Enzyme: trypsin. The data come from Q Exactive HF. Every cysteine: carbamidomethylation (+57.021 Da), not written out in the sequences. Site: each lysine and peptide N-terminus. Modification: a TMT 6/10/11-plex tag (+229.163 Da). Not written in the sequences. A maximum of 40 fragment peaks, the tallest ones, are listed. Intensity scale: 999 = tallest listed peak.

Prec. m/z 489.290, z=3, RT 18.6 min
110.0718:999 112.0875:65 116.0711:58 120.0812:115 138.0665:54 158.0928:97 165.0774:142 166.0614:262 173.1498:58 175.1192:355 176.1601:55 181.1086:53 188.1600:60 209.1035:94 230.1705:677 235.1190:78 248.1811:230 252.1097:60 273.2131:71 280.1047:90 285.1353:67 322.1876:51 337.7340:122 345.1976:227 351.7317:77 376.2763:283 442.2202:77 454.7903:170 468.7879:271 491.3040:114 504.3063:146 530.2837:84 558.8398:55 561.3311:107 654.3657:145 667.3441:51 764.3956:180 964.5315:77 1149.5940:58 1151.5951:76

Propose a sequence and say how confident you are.
DKPHAHFR
Confidence: secure, 99%
Competing matches: n/a

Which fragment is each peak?
110.0718 Imm-H, 112.0875 Imm-R-NH3, 120.0812 Imm-F, 158.0928 y1-NH3, 175.1192 y1, 181.1086 int HA-CO, 209.1035 int HA, 230.1705 intact tag, 235.1190 int PH, 285.1353 int HF, 322.1876 y2, 345.1976 b1, 351.7317 b2²⁺, 442.2202 y3-NH3, 468.7879 b4²⁺, 504.3063 b5²⁺, 530.2837 y4, 561.3311 y7²⁺, 667.3441 y5, 764.3956 y6

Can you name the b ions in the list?
b1, b2, b4 and b5.

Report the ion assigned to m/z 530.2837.
Identity of m/z 530.2837: y4 - the last 4 residues (AHFR), charge 1+.

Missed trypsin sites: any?
No site was missed.